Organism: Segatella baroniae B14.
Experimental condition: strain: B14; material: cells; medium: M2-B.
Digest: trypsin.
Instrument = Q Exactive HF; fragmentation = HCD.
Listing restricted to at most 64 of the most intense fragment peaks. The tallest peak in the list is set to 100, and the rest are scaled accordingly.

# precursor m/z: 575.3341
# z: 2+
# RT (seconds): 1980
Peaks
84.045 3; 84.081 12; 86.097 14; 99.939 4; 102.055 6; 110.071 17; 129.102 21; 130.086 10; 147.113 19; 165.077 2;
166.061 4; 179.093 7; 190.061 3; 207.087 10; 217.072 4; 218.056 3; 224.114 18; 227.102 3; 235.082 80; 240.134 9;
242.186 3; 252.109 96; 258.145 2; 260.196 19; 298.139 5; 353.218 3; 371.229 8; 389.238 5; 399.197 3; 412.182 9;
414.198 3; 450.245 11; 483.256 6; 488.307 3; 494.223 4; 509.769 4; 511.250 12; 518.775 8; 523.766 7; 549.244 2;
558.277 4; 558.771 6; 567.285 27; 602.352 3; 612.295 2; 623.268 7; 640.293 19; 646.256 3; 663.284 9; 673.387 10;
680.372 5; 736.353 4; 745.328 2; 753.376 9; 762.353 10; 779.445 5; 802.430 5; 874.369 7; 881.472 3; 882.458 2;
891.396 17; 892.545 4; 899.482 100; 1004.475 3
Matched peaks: {"147.113": "y1", "399.197": "y3", "567.285": "y5", "680.372": "y6", "779.445": "y7", "258.145": "b2", "371.229": "b3", "129.102": "y1-H2O", "130.086": "y1-NH3", "240.134": "b2-H2O", "353.218": "b3-H2O", "102.055": "a1", "84.045": "immonium E-H2O", "84.081": "immonium K-NH3", "86.097": "immonium L/I", "110.071": "immonium H"}
Best match: EKIVIPAHDK (secure)
Elemental formula: C52H88N14O15
Mass error: -1.5 ppm
Share of listed intensity explained: 23%
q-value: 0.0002
From protein: DNA-binding protein HU (PBR_1551, D8DTW6)
Residues: 68-77
Protein's organism: Segatella baroniae
Order not fixed by the main ion series: E1-K2, P6-A7, H8-D9
Likely also present: NHPEANVEIK, 2+, precursor 575.80. Ions: b2 252.109, y2 260.196, y3 389.238, y4 488.307, b5 549.244, y5 602.352, b6 663.284, y6 673.387, b7 762.353, y7 802.430, b8 891.396, y8 899.482, b9 1004.475